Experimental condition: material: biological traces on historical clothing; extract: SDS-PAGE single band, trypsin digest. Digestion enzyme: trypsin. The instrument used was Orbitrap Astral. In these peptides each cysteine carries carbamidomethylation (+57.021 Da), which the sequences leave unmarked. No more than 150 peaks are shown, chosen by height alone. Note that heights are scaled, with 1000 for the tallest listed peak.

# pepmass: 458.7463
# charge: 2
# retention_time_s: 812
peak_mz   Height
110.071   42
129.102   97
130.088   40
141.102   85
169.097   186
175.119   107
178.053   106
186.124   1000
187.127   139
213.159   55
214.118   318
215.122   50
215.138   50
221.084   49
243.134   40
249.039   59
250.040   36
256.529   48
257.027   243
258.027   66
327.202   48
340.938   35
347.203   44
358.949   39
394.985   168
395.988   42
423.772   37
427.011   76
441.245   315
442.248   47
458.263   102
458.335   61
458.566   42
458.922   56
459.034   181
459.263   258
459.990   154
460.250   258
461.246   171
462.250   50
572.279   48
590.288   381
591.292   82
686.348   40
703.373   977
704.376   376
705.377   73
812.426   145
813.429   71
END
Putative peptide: NVLENTAR
Probability correct: 98%
Competing matches: none found
PTMs: none; Chemical formula: C37H65N13O14; Mass error: +0.7 ppm; Share of listed intensity explained: 56%; Residues the ladder does not order: N1-V2, T6-A7
Marked peaks: 175.119 y1; 347.203 y3; 461.246 y4; 590.288 y5; 703.373 y6; 214.118 b2; 327.202 b3; 572.279 y5-H2O; 686.348 y6-NH3; 186.124 a2; 213.159 int. VL; 215.138 int. LE-CO; 243.134 int. LE; 187.127 a2 iso1; 215.122 b2 iso1; 462.250 y4 iso1; 591.292 y5 iso1; 704.376 y6 iso1; 705.377 y6 iso2